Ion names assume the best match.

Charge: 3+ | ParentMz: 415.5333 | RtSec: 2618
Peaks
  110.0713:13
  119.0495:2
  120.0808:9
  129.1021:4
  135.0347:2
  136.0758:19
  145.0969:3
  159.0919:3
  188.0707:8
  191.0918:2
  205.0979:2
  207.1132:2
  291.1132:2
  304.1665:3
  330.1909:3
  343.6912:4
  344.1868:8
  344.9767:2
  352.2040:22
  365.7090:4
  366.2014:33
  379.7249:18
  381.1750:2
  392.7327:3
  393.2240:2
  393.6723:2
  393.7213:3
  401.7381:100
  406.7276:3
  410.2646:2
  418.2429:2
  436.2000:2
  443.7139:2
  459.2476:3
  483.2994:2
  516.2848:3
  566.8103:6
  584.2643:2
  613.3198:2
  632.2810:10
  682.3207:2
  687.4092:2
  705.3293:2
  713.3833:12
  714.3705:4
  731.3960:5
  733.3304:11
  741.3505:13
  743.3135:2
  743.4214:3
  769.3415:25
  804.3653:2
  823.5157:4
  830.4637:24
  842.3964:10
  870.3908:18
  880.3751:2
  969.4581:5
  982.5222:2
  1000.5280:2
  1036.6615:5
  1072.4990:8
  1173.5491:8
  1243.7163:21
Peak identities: {"205.0979": "y1", "304.1665": "y2", "1072.4990": "y9", "1173.5491": "y10", "733.3304": "b7", "804.3653": "b8", "145.0969": "a2", "110.0713": "imm(H)", "159.0919": "imm(W)"}
Match: ATMRESGAHVW
Assignment confidence: 0.90
Modifications: none
Monoisotopic mass: 1243.5768 Da
Protein: Protein amnionless (AMN, Q9BXJ7)
Residues: 344-354
Order taken from the database: M3-G7

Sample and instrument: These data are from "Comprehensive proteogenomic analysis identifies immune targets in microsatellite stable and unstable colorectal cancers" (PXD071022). Material from Homo sapiens was analysed. Recorded for this sample: material: primary tumor tissue (colon); clinical group: colorectal adenocarcinoma; extract: HLA class I peptides (W6/32 immunoprecipitation). Data were acquired on peptides that had not been treated with a protease. Acquisition was done on Orbitrap Ascend.